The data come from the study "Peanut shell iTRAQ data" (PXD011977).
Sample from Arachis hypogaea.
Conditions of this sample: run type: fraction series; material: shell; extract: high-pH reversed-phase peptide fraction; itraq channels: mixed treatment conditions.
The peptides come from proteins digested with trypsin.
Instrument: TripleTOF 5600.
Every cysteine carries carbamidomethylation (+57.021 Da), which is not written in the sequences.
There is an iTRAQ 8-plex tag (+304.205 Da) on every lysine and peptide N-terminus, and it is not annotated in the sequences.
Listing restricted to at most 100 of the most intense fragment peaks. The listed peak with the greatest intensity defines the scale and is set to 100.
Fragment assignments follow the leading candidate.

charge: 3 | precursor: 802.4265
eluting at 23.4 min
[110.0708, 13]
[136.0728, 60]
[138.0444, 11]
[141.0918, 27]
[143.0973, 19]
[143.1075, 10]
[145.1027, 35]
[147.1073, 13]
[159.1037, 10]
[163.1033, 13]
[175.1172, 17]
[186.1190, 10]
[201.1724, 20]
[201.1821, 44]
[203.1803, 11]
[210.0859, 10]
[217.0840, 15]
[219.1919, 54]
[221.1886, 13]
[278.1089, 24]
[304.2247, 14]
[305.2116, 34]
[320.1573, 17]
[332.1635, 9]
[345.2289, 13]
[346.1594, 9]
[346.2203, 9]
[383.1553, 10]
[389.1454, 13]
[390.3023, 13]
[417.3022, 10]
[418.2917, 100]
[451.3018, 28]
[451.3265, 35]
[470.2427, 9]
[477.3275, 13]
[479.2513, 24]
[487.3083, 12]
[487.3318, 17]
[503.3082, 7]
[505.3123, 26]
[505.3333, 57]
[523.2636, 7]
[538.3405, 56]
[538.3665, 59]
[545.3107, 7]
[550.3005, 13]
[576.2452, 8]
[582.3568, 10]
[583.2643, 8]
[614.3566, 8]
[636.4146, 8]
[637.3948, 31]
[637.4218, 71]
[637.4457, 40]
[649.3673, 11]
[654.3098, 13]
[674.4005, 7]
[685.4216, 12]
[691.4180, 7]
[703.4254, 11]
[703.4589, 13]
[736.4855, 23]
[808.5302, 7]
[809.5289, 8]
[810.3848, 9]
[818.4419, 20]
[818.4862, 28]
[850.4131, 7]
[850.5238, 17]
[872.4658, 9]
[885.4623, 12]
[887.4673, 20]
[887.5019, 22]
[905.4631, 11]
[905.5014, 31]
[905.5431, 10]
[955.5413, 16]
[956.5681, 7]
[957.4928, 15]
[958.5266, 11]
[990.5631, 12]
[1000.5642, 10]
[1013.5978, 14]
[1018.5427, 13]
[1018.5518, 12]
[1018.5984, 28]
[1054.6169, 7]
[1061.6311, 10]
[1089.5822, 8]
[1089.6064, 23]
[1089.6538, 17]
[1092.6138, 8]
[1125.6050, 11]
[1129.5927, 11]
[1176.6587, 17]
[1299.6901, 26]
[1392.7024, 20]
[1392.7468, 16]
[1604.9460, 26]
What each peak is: y_1+ 451.3265 | y_2+ 538.3405 | y_3+ 637.4218 | y_4+ 736.4855 | y_5+ 850.5238 | y_6+ 1013.5978 | b_1+ 418.2917 | b_2+ 505.3333 | b_4+ 703.4254 | b_5+ 818.4419 | b_6+ 905.5014 | b_8+ 1089.6064 | b_9+ 1176.6587 | b_11+ 1392.7024 | y_7-NH3+ 1125.6050 | y_9-NH3+ 1299.6901 | b_4-H2O+ 685.4216 | b_6-H2O+ 887.4673 | b_7-H2O+ 1000.5642 | a_1+ 390.3023 | a_2+ 477.3275 | imm. Y 136.0728 | tag ion 305.2116
Best match: ISPTN[Deamidated]SLASSEYNVVSK
Confidence in the match: 0.99
Modifications: deamidation on N5; Formula: C91[13C]14H173N25[15N]2O36; Theoretical neutral mass: 2404.2947 Da; Mass error: -15.4 ppm; Matched intensity: 37%; Backbone bonds with an ion: 13 of 16; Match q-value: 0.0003; Taxon: Arachis hypogaea; Observed mass: 2404.258 Da